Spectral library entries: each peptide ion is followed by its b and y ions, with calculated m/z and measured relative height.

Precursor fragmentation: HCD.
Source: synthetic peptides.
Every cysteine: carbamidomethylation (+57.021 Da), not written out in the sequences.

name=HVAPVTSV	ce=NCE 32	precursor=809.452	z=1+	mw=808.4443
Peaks
mz:205.118 ab:6 [y2] | mz:237.135 ab:91 [b2] | mz:306.166 ab:30 [y3] | mz:308.172 ab:100 [b3] | mz:405.224 ab:5 [b4]
mz:502.287 ab:88 [y5] | mz:504.293 ab:28 [b5] | mz:573.324 ab:72 [y6] | mz:605.341 ab:11 [b6] | mz:672.393 ab:1 [y7]
mz:692.373 ab:9 [b7]

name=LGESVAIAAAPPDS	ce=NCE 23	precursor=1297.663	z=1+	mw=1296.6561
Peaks
mz:415.182 ab:65 [y4] | mz:486.219 ab:2 [y5] | mz:557.293 ab:6 [b6] | mz:670.377 ab:8 [b7] | mz:741.414 ab:14 [b8]
mz:812.451 ab:33 [b9] | mz:883.488 ab:100 [b10] | mz:980.541 ab:4 [b11]

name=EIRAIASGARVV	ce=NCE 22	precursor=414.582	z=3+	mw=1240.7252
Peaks
mz:118.086 ab:9 [y1] | mz:222.650 ab:1 [y4^2] | mz:243.134 ab:4 [b2] | mz:251.161 ab:7 [y5^2] | mz:292.182 ab:4 [b5^2]
mz:294.677 ab:38 [y6^2] | mz:327.700 ab:5 [b6^2] | mz:330.195 ab:5 [y7^2] | mz:371.216 ab:1 [b7^2] | mz:373.256 ab:8 [y3]
mz:399.235 ab:2 [b3] | mz:444.293 ab:21 [y4] | mz:470.272 ab:10 [b4] | mz:500.307 ab:10 [y10^2] | mz:501.314 ab:100 [y5]
mz:562.830 ab:3 [b11^2] | mz:583.356 ab:27 [b5] | mz:588.346 ab:84 [y6] | mz:654.393 ab:27 [b6] | mz:659.383 ab:24 [y7]
mz:741.425 ab:2 [b7]

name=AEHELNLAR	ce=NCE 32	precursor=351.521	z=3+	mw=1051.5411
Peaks
mz:175.119 ab:64 [y1] | mz:246.156 ab:100 [y2] | mz:338.146 ab:38 [b3] | mz:359.240 ab:47 [y3] | mz:467.188 ab:40 [b4]
mz:473.283 ab:27 [y4] | mz:580.273 ab:13 [b5] | mz:586.367 ab:8 [y5] | mz:694.315 ab:5 [b6] | mz:715.410 ab:7 [y6]

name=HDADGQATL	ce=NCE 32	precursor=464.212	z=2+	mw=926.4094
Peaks
mz:132.102 ab:32 [y1] | mz:233.150 ab:43 [y2] | mz:253.093 ab:27 [b2] | mz:304.187 ab:1 [y3] | mz:312.622 ab:5 [b6^2]
mz:324.130 ab:10 [b3] | mz:348.141 ab:5 [b7^2] | mz:398.665 ab:5 [b8^2] | mz:439.157 ab:25 [b4] | mz:496.179 ab:23 [b5]
mz:624.237 ab:100 [b6] | mz:695.274 ab:63 [b7] | mz:796.322 ab:6 [b8]

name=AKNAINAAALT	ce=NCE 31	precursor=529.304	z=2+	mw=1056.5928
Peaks
mz:120.066 ab:45 [y1] | mz:200.139 ab:16 [b2] | mz:233.150 ab:34 [y2] | mz:342.195 ab:18 [b7^2] | mz:377.714 ab:24 [b8^2]
mz:385.219 ab:8 [b4] | mz:498.303 ab:11 [b5] | mz:612.346 ab:9 [b6] | mz:683.383 ab:18 [b7] | mz:754.421 ab:32 [b8]
mz:825.458 ab:100 [b9] | mz:938.542 ab:12 [b10]

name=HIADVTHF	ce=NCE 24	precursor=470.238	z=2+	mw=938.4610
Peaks
mz:166.086 ab:2 [y1] | mz:251.150 ab:69 [b2] | mz:303.145 ab:32 [y2] | mz:322.187 ab:4 [b3] | mz:387.698 ab:60 [b7^2]
mz:404.193 ab:9 [y3] | mz:437.214 ab:13 [b4] | mz:503.261 ab:11 [y4] | mz:536.283 ab:6 [b5] | mz:618.288 ab:7 [y5]
mz:637.330 ab:32 [b6] | mz:689.325 ab:100 [y6] | mz:774.389 ab:2 [b7] | mz:802.409 ab:32 [y7]

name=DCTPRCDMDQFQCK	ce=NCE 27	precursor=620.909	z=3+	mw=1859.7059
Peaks
mz:147.113 ab:4 [y1] | mz:276.065 ab:26 [b2] | mz:291.639 ab:2 [y4^2] | mz:307.143 ab:11 [y2] | mz:377.113 ab:6 [b3]
mz:413.182 ab:2 [y6^2] | mz:435.202 ab:7 [y3] | mz:453.166 ab:3 [b7^2] | mz:576.199 ab:1 [b9^2] | mz:582.270 ab:18 [y4]
mz:630.266 ab:3 [b5] | mz:640.229 ab:2 [b10^2] | mz:694.281 ab:5 [y10^2] | mz:710.329 ab:13 [y5] | mz:742.808 ab:100 [y11^2]
mz:793.331 ab:93 [y12^2] | mz:825.356 ab:18 [y6] | mz:905.324 ab:8 [b7] | mz:956.396 ab:4 [y7] | mz:1036.365 ab:3 [b8]
mz:1151.391 ab:4 [b9]

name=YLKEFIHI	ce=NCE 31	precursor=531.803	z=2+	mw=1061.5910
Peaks
mz:132.102 ab:8 [y1] | mz:269.161 ab:83 [y2] | mz:277.155 ab:20 [b2] | mz:382.245 ab:12 [y3] | mz:393.729 ab:34 [y6^2]
mz:450.271 ab:25 [y7^2] | mz:466.255 ab:18 [b7^2] | mz:529.313 ab:15 [y4] | mz:534.292 ab:8 [b4] | mz:658.356 ab:42 [y5]
mz:681.361 ab:11 [b5] | mz:786.451 ab:100 [y6] | mz:794.445 ab:21 [b6] | mz:899.535 ab:19 [y7] | mz:931.504 ab:4 [b7]

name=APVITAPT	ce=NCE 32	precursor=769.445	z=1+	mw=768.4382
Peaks
mz:169.097 ab:35 [b2] | mz:217.118 ab:74 [y2] | mz:268.166 ab:100 [b3] | mz:288.155 ab:10 [y3] | mz:381.250 ab:35 [b4]
mz:482.297 ab:49 [b5] | mz:553.334 ab:44 [b6]

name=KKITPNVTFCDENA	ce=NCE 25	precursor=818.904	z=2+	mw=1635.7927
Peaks
mz:204.098 ab:32 [y2] | mz:257.197 ab:15 [b2] | mz:370.281 ab:29 [b3] | mz:471.329 ab:66 [b4] | mz:608.198 ab:16 [y5]
mz:652.837 ab:34 [b11^2] | mz:717.358 ab:63 [b12^2] | mz:774.380 ab:100 [b13^2] | mz:781.493 ab:60 [b7] | mz:856.314 ab:24 [y7]
mz:882.541 ab:23 [b8] | mz:1029.609 ab:33 [b9] | mz:1189.640 ab:14 [b10] | mz:1304.667 ab:16 [b11]

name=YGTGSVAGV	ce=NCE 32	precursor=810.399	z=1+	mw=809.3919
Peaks
mz:118.086 ab:17 [y1] | mz:175.108 ab:48 [y2] | mz:221.092 ab:86 [b2] | mz:246.145 ab:100 [y3] | mz:322.140 ab:62 [b3]
mz:345.213 ab:38 [y4] | mz:379.161 ab:76 [b4] | mz:466.193 ab:90 [b5] | mz:565.262 ab:55 [b6] | mz:636.299 ab:38 [b7]
mz:647.336 ab:21 [y8] | mz:693.320 ab:34 [b8]

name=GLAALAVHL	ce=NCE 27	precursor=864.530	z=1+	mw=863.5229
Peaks
mz:242.150 ab:4 [b3] | mz:269.161 ab:100 [y2] | mz:313.187 ab:10 [b4] | mz:368.229 ab:33 [y3] | mz:426.271 ab:15 [b5]
mz:439.266 ab:26 [y4] | mz:497.308 ab:51 [b6] | mz:552.350 ab:9 [y5] | mz:596.377 ab:50 [b7] | mz:623.388 ab:8 [y6]
mz:694.425 ab:7 [y7] | mz:733.436 ab:70 [b8]